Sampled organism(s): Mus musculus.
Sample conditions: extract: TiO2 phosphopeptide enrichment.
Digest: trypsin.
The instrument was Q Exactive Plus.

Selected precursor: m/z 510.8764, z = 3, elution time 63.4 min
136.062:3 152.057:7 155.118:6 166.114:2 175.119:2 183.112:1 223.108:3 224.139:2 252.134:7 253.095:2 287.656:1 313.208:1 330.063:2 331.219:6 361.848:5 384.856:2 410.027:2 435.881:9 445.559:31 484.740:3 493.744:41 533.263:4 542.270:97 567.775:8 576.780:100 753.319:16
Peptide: S(+79.97)LS(+79.97)PPWEQDRR
Probability correct: 99%
Error: +0.6 ppm
Intensity explained: 77%
Cleavages seen: 5 of 10
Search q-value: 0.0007
Precursor neutral mass: 1529.607 Da
Stretches of unproven order: S1-S3, P5-E7, Q8-D9
Marked peaks:
136.062 3 ?
152.057 7 ?
155.118 6 ?
166.114 2 y2++
175.119 2 y1
183.112 1 b2-H3PO4
223.108 3 ?
224.139 2 ?
252.134 7 ?
253.095 2 a2
287.656 1 y4++
313.208 1 y2-H2O
330.063 2 ?
331.219 6 y2
361.848 5 y8+++
384.856 2 ?
410.027 2 ?
435.881 9 ?
445.559 31 ?
484.740 3 y7-H2O++
493.744 41 y7++
533.263 4 y8-H2O++
542.270 97 y8++
567.775 8 ?
576.780 100 y9-H3PO4++
753.319 16 PPWEQD internal